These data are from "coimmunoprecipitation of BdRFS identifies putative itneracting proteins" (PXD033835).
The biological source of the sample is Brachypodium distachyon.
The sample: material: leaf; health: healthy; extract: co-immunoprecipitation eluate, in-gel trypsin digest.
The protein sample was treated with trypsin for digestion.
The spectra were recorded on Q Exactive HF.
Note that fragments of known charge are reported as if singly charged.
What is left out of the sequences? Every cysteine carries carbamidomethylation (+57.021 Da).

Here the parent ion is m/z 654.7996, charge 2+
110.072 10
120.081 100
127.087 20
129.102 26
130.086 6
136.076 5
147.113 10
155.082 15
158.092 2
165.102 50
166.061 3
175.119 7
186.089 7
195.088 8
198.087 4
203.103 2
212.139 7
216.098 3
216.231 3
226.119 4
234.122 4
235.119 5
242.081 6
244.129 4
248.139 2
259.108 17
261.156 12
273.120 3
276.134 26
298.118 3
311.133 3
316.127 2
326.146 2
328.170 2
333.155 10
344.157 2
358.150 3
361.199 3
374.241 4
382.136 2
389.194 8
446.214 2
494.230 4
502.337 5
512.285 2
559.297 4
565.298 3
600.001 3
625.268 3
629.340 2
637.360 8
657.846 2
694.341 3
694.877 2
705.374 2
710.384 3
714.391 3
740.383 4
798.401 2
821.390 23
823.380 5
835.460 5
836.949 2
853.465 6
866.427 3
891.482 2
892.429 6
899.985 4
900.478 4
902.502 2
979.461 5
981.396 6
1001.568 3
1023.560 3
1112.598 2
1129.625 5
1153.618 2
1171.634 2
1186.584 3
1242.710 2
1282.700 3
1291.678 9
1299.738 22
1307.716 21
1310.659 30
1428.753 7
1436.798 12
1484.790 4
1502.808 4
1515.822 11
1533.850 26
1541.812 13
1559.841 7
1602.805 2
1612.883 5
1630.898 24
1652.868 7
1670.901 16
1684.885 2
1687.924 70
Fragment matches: 147.113: y1, 494.230: y4, 625.268: y5, 821.390: y7, 892.429: y8, 979.461: y9, 216.098: b3, 129.102: y1-H2O, 130.086: y1-NH3, 198.087: b3-H2O
Peptide matches:
#1 GSANSAPVMMESK | 0.90
Formula: C52H89N15O20S2; Calculated monoisotopic mass: 1307.5850 Da; Mass error: -0.2 ppm; Explained intensity: 10%; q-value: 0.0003; Protein match: Uncharacterized protein (LOC100824906, I1HBX3); Location: 49-61; Species: Brachypodium distachyon; Neutral mass: 1307.585 Da; Order taken from the database: G1-A3, P7-V8, M10-S12